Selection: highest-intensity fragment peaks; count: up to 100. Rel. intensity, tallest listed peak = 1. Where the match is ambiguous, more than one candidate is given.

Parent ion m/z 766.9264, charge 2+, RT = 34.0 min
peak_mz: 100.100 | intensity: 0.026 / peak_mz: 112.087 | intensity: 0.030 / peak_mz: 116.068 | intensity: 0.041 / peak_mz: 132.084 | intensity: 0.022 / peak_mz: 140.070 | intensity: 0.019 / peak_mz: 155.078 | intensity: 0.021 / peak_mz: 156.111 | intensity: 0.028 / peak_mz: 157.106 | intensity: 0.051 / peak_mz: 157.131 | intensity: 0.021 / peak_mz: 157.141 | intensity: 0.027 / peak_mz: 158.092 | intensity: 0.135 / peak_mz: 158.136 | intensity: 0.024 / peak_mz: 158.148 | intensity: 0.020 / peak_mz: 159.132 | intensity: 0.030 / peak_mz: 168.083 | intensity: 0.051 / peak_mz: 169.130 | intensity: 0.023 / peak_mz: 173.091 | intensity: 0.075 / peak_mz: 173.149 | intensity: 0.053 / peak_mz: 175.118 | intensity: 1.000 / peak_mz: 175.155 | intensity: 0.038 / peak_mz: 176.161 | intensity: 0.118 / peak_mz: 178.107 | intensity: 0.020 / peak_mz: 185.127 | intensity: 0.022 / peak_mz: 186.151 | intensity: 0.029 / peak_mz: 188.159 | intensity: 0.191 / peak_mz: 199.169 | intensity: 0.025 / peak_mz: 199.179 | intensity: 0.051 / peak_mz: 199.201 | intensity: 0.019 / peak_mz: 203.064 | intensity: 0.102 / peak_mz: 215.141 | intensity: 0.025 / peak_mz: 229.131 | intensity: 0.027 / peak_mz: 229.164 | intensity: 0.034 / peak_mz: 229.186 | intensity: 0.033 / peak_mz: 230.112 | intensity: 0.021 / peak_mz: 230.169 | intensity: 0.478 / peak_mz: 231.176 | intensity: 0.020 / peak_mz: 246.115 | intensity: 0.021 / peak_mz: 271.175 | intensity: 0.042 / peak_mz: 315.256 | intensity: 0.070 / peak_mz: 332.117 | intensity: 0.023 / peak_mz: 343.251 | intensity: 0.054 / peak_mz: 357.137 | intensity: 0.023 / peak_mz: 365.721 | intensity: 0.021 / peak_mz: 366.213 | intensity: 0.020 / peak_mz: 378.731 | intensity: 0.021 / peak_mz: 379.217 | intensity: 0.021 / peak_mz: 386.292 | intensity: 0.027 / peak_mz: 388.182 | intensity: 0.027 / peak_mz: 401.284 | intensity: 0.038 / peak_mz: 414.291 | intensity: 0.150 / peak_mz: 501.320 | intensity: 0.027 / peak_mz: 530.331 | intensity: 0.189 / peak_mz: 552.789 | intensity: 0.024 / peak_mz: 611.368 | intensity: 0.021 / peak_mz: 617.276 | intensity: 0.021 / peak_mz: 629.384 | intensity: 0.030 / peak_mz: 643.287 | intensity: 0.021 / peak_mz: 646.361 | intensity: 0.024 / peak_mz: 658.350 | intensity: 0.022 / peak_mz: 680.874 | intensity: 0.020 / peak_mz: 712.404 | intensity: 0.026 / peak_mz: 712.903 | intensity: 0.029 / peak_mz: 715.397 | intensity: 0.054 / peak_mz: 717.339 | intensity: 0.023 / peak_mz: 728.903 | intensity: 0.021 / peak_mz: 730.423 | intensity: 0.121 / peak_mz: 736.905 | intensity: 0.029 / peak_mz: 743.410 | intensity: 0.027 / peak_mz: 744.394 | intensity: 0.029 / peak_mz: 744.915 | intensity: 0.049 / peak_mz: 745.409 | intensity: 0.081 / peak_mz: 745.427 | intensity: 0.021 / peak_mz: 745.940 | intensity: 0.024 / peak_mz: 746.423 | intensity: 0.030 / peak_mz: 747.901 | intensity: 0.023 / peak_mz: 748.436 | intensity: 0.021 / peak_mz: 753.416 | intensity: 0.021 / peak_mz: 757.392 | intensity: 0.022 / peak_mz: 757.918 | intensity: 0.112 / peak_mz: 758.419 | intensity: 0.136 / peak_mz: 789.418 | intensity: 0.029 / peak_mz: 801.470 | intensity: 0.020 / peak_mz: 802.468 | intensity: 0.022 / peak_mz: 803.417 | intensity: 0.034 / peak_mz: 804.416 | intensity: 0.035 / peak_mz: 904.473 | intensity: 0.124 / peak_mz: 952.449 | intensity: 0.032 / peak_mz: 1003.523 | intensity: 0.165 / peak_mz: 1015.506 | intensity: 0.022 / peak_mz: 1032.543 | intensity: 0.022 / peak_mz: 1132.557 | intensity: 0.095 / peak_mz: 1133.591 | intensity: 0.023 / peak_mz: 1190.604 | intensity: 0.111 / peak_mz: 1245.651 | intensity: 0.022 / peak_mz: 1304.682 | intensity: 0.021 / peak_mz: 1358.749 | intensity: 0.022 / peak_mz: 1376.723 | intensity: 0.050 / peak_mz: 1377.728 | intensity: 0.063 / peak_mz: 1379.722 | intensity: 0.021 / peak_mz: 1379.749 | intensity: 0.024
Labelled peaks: [(175.118, "y1"), (401.284, "y3"), (530.331, "y4"), (803.417, "y7"), (904.473, "y8"), (1032.543, "y9"), (1190.604, "y11"), (343.251, "b1"), (414.291, "b2"), (501.320, "b3"), (629.384, "b4"), (730.423, "b5"), (801.470, "b6"), (1003.523, "b8"), (1132.557, "b9"), (1245.651, "b10"), (1358.749, "b11"), (158.092, "y1-NH3"), (271.175, "y2-NH3"), (1015.506, "y9-NH3"), (611.368, "b4-H2O"), (315.256, "a1"), (386.292, "a2"), (757.918, "p-H2O++"), (758.419, "p-NH3++"), (173.091, "internal-TA"), (203.064, "internal-SD"), (230.112, "internal-QT"), (388.182, "internal-ASQT"), (112.087, "imm. R-NH3"), (230.169, "cleaved tag"), (804.416, "y7 isotope")]
Peptide matches:
* (+229.16)-LASQTASDELLR	confident, 99%
Modifications: a TMT 6/10/11-plex tag on the N-terminus
Molecular formula: C62[13C]4H114N17[15N]O23
Theoretical neutral mass: 1531.8409 Da
Explained intensity: 62%
Bond coverage: 10 of 11
Protein match: Uncharacterized protein (HaLaN_29962, A0A6A0AEA7)
Residues: 17-28
Observed mass: 1531.838 Da

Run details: Recorded for this sample: organism: Haematococcus pluvialis; material: extracellular vesicles from culture medium; treatment: high light (350 µmol/m2/s) and sodium acetate (45 mM) stress; extract: exosome protein extraction kit, tryptic peptides; method: TMT labelling, HPLC fractionation, LC-MS/MS. The digestion used trypsin.